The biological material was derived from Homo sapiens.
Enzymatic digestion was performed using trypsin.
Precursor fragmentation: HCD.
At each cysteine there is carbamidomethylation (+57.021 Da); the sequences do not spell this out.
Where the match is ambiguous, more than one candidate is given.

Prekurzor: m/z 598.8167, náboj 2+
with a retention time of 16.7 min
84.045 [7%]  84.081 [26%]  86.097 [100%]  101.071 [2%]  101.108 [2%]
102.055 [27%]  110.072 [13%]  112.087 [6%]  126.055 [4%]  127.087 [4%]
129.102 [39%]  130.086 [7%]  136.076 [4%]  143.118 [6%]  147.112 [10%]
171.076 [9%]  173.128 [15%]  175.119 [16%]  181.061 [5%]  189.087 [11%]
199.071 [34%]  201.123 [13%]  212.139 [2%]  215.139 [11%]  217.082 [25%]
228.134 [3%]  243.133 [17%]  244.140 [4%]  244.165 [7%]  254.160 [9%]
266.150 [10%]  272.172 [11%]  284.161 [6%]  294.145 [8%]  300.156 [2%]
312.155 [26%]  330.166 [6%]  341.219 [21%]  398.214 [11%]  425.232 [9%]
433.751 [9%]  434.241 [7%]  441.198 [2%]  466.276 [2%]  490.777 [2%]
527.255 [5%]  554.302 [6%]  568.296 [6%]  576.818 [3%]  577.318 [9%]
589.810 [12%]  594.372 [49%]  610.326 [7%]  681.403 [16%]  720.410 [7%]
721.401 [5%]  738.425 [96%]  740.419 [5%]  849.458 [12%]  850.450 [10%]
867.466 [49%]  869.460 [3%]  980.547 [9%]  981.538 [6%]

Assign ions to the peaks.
{"y1 +K": 147.112, "y2 +P": 244.165, "y3 +P": 341.219, "y5 +PR": 594.372, "y6 +S": 681.403, "y7 +G": 738.425, "y8 +E": 867.466, "y8^2": 434.241, "y9 +L": 980.547, "y9^2": 490.777, "b2 +ES": 217.082, "b3 +L": 330.166, "y1-H2O": 129.102, "y1-NH3": 130.086, "y7-H2O": 720.410, "y7-NH3": 721.401, "y8-H2O": 849.458, "y8-H2O^2": 425.232, "b2-H2O": 199.071, "b3-H2O": 312.155, "b4-H2O": 441.198, "a1": 102.055, "a2": 189.087, "parent-H2O^2": 589.810, "int. SL-CO": 173.128, "int. SL": 201.123, "int. LE-CO": 215.139, "int. LE": 243.133, "int. PR": 254.160, "int. LEG": 300.156, "int. GSPR": 398.214, "Imm-E-H2O": 84.045, "Imm-K-NH3": 84.081, "Imm-L/I": 86.097, "Imm-K": 101.108, "Imm-R-NH3": 112.087}

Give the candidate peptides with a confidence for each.
1. ESLEGSPRPPK (very strong)

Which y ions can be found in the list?
y1, y2, y3, y5, y6, y7, y8 and y9.

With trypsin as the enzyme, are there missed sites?
No missed sites.